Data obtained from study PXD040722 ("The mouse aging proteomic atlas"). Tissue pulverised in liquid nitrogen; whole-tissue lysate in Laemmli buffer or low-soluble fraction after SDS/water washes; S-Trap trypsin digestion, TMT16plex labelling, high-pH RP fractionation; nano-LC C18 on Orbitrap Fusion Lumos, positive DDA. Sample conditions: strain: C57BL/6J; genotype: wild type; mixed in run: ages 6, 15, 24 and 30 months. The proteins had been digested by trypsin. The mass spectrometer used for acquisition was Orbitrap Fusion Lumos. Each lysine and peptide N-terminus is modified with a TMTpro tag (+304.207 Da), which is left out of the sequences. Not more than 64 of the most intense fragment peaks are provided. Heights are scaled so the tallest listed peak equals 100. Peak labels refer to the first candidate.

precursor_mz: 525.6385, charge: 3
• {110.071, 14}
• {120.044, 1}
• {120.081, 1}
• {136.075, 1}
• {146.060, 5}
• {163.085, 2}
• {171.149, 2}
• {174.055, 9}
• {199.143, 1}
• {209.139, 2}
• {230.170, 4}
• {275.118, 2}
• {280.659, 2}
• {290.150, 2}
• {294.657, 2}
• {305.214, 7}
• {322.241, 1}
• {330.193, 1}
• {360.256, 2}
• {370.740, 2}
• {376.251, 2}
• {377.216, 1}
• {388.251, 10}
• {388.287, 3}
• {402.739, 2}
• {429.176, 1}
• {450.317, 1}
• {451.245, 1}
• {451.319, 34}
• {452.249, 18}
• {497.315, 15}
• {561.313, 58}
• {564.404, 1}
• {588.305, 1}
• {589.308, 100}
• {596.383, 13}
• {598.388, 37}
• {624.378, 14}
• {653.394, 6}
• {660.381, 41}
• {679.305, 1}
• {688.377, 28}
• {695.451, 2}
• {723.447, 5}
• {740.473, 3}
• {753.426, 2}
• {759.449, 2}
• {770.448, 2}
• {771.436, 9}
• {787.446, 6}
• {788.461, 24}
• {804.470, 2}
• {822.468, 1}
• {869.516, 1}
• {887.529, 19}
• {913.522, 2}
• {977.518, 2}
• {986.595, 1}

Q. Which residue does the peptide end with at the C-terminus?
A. K (lysine).

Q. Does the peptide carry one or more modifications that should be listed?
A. Yes, the following: oxidation on M1 and oxidation to kynurenine on W5.

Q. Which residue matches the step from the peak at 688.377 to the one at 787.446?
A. The gap comes to 99.069. The residue that fits is valine (V), residue mass 99.068.

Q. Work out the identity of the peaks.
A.
| m/z | ion |
|---|---|
| 110.071 | Imm-H |
| 120.081 | Imm-F |
| 171.149 | internal-VV-CO |
| 199.143 | internal-VV |
| 290.150 | internal-VW[+3.9949] |
| 305.214 | tag ion |
| 451.319 | y1 |
| 452.249 | b1 |
| 561.313 | a2 |
| 589.308 | b2 |
| 598.388 | y2 |
| 624.378 | b3-CH4SO |
| 660.381 | a3 |
| 688.377 | b3 |
| 723.447 | b4-CH4SO |
| 759.449 | a4 |
| 770.448 | y3-H2O |
| 771.436 | y3-NH3 |
| 787.446 | b4 |
| 788.461 | y3 |
| 869.516 | y4-H2O |
| 887.529 | y4 |
| 913.522 | b5-CH4SO |
| 977.518 | b5 |
| 986.595 | y5 |

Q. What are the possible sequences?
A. M[+15.9949]HVVW[+3.9949]FK
Conf.: 90%

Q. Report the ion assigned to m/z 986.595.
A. m/z 986.595, ion y5, the last 5 residues (VVWFK), charge 1+.

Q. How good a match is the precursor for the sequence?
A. The deviation from the calculated m/z of 525.6385 is 0.0 ppm.

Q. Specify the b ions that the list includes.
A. b1, b2, b3, b4 and b5.